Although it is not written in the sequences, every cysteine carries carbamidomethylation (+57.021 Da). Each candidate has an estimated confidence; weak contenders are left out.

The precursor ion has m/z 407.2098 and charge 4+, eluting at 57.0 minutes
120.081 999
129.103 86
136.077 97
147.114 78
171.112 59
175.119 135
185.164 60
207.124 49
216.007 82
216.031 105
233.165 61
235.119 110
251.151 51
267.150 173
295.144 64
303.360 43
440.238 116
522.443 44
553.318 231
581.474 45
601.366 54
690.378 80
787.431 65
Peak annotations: imm. F at 120.081, y4 at 553.318, a2 at 267.150, y1 at 175.119, y3 at 440.238, int. PH at 235.119, y5 at 690.378, y6 at 787.431, b2 at 295.144, int. LG at 171.112, int. HL at 251.151, int. PH-CO at 207.124
Assignment: FFLGTDSAPHLQHR
Conf.: 90%
Calculated monoisotopic mass: 1624.8110 Da
Intensity explained: 74%
Cleavages seen: 6 of 13
From protein: Dihydroorotase (pyrC, B4EYX5)
Location: 247-260
Taxon: Proteus mirabilis

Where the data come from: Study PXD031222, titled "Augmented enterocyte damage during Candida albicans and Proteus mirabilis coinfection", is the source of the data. Species listed for the study: Candida albicans and Proteus mirabilis HI4320. Conditions of this sample: strain: HI4320; medium: KBM cell culture medium; treatment: none (unconditioned medium); time: 5 h. Proteolysis: trypsin. The spectra were recorded on Q Exactive HF.